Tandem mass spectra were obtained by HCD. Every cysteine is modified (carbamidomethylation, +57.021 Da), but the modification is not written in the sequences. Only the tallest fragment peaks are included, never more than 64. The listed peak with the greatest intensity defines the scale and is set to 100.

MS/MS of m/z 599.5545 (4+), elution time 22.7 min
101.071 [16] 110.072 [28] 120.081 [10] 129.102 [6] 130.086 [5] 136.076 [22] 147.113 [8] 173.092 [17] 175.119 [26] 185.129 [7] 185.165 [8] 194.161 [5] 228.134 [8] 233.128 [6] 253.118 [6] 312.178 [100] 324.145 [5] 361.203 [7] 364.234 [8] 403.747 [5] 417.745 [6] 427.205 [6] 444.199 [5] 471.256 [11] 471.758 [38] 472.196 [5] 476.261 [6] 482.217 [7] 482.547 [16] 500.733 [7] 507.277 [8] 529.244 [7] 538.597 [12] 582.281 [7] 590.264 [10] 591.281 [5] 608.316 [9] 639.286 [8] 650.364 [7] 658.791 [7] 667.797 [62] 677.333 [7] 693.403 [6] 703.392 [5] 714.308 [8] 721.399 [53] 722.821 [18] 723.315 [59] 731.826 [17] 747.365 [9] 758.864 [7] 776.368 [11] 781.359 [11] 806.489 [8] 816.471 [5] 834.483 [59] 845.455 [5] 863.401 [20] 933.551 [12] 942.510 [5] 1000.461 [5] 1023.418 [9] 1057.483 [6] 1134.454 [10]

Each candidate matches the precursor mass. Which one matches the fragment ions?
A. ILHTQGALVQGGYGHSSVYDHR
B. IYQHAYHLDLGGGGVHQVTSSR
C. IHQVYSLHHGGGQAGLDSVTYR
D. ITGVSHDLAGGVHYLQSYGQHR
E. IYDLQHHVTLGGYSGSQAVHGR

Answer: A

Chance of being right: 0.99
Ion assignments: {"101.071": "immonium Q", "110.072": "immonium H", "136.076": "immonium Y", "175.119": "y1", "185.129": "int AL", "228.134": "int VQ", "312.178": "y2", "361.203": "b7++", "364.234": "b3", "417.745": "b8++", "427.205": "y3", "500.733": "y8++", "529.244": "y9++", "590.264": "y4", "639.286": "y11++", "650.364": "b6", "658.791": "y12-H2O++", "667.797": "y12++", "693.403": "a7", "703.392": "b7-H2O", "721.399": "b7", "722.821": "y13-H2O++", "723.315": "y13-NH3++", "731.826": "y13++", "776.368": "y6", "781.359": "y14++", "806.489": "a8", "816.471": "b8-H2O", "834.483": "b8", "863.401": "y7", "933.551": "b9", "1000.461": "y8", "1057.483": "y9"}